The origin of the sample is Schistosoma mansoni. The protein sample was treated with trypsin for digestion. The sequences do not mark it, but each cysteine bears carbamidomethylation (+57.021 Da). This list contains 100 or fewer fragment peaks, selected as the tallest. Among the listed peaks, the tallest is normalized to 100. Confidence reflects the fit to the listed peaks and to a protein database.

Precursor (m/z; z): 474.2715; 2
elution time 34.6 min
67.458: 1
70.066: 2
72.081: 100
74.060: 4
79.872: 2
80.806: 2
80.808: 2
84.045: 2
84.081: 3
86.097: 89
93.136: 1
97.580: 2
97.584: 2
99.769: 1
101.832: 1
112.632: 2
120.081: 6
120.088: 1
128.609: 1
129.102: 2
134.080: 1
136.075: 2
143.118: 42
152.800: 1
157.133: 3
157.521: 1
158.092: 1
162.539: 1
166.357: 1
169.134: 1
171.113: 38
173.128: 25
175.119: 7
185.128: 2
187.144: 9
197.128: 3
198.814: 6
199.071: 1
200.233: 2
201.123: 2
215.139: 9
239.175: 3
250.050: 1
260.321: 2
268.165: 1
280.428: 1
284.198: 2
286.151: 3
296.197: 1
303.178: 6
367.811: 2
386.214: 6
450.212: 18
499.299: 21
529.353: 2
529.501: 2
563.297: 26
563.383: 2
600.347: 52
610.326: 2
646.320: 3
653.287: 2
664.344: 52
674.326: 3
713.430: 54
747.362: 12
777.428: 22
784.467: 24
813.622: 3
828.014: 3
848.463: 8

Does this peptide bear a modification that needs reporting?
Yes - oxidation on M6.

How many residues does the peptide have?
A total of 8 residues.

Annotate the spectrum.
72.081 → immonium V
74.060 → immonium T
84.045 → immonium Q-NH3
86.097 → immonium L/I
143.118 → a2+
157.133 → internal AL-CO
158.092 → y1-NH3+
171.113 → b2+
175.119 → y1+
185.128 → internal AL
187.144 → internal LT-CO
197.128 → internal LT-H2O
215.139 → internal LT
284.198 → b3+
286.151 → y2-NH3+
303.178 → y2+
386.214 → y3-CH4SO+
450.212 → y3+
499.299 → y4-CH4SO+
563.297 → y4+
600.347 → y5-CH4SO+
664.344 → y5+
713.430 → y6-CH4SO+
777.428 → y6+
784.467 → y7-CH4SO+
848.463 → y7+

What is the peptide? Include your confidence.
VALTLM[Oxidation]QR - 0.99

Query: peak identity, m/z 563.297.
m/z 563.297 is y4+: the last 4 residues (LMQR), charge 1+.

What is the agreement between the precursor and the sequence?
Compared with the calculated m/z (474.2708), the error amounts to +1.5 ppm.

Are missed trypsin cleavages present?
Zero missed sites.

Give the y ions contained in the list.
y1, y2, y3, y4, y5, y6 and y7.